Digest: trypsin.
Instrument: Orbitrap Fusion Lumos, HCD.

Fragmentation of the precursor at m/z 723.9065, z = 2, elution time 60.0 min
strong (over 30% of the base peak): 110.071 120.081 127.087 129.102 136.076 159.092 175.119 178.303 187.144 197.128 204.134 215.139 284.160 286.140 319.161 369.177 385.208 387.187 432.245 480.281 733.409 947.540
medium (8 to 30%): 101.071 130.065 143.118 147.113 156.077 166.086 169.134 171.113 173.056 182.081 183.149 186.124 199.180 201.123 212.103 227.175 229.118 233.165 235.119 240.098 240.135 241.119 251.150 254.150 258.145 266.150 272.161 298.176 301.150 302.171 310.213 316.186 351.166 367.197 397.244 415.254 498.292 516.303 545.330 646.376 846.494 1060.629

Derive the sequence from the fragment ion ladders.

With m/z 723.9065 and charge 2+, the precursor has a neutral mass of 1445.798 Da.

From a start of water plus a proton (19.018), the y ions read from the C-terminal end:
y1 147.113: +128.095 = K
y2 204.134: +57.021 = G
y3 319.161: +115.027 = D
y4 432.245: +113.084 = L/I
y5 545.330: +113.085 = L/I
y6 646.376: +101.046 = T
y7 733.409: +87.033 = S
y8 846.494: +113.085 = L/I
y9 947.540: +101.046 = T
y10 1060.629: +113.089 = L/I
Interval from the last y ion to the full peptide (MH+): 386.18 = a stretch of undetermined residues

The b ladder begins at 1.007 (a proton) and is read from the N-terminus:
b2 173.056: +172.049 = maybe D + G; order not shown
b3 286.140: +113.084 = L/I
b4 387.187: +101.047 = T

Reading, N- to C-terminus: (172.049 Da)LTLTLSTLLDGK (unresolved stretches are given as masses). L stands for leucine or isoleucine, which have the same mass.

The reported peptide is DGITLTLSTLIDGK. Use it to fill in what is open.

172.049 Da is DG, whose residues add up to 172.048.
The peptide's calculated mass is 1445.798 Da.

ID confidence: near certain, 99%
Ions assigned: 129.102 [y1-H2O], 147.113 [y1], 173.056 [b2], 186.124 [y2-H2O], 204.134 [y2], 254.150 [GIT-H2O internal], 258.145 [a3], 272.161 [GIT internal], 284.160 [TLS-H2O internal], 286.140 [b3], 298.176 [TLT-H2O internal], 301.150 [y3-H2O], 302.171 [TLS internal], 316.186 [TLT internal], 319.161 [y3], 369.177 [b4-H2O], 387.187 [b4], 415.254 [LTLS internal], 432.245 [y4], 545.330 [y5], 646.376 [y6], 733.409 [y7], 846.494 [y8], 947.540 [y9], 1060.629 [y10]